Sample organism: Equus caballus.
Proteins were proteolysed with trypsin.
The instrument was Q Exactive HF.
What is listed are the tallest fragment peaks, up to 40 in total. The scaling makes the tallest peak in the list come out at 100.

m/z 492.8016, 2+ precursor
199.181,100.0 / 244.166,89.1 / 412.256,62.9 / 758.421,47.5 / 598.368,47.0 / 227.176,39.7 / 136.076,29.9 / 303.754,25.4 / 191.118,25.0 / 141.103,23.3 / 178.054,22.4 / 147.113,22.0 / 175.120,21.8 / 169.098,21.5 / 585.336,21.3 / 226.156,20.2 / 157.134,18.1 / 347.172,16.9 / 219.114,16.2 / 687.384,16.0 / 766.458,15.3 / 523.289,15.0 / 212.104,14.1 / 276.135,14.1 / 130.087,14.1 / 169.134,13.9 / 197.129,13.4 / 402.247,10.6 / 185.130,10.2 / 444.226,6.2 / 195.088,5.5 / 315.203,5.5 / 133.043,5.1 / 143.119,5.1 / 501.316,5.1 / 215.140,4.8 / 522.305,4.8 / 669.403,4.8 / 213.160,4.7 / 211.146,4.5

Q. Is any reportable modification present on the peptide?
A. Modifications to report: none.

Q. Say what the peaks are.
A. 147.113 y1, 244.166 y2, 315.203 y3, 412.256 y4, 687.384 y6, 758.421 y7, 227.176 b2, 130.087 y1-NH3, 226.156 y2-H2O, 523.289 y5-NH3, 199.181 a2, 141.103 PA-CO internal, 157.134 LA-CO internal, 169.098 PA internal, 185.130 LA internal, 191.118 AF-CO internal, 219.114 AF internal, 276.135 FQ internal, 347.172 AFQ internal, 444.226 AFQP internal

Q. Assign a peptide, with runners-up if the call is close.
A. LLAFQPAPK, probability 90%

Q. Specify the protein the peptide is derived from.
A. Pyrroline-5-carboxylate reductase (PYCR2, F7C780), residues 131 to 139.

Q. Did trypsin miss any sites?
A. No site was missed.

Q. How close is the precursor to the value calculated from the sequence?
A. Calculated m/z: 492.7975; error: +8.4 ppm.